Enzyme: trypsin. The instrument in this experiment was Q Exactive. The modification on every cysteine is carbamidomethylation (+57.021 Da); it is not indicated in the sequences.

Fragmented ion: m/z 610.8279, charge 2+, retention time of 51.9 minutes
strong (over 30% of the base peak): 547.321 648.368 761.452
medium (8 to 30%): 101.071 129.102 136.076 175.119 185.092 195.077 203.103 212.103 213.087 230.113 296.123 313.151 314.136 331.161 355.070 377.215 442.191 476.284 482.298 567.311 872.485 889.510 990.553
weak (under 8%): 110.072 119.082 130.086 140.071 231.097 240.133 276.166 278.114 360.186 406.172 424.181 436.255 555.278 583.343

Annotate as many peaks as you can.
175.119	y1+ +R
276.166	y2+ +T
377.215	y3+ +T
476.284	y4+ +V
547.321	y5+ +A
648.368	y6+ +T
761.452	y7+ +L
889.510	y8+ +Q
990.553	y9+ +T
231.097	b2+ +ET
360.186	y3-NH3+
872.485	y8-NH3+
436.255	y8-H2O++
213.087	b2-H2O+
314.136	b3-H2O+
442.191	b4-H2O+
555.278	b5-H2O+
203.103	a2+
212.103	internal TQ-H2O
230.113	internal TQ
313.151	internal TTQ-H2O
331.161	internal TTQ
101.071	Imm-Q

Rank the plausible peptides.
{"ETTQLTAVTTR": 0.99}

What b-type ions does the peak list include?
b2.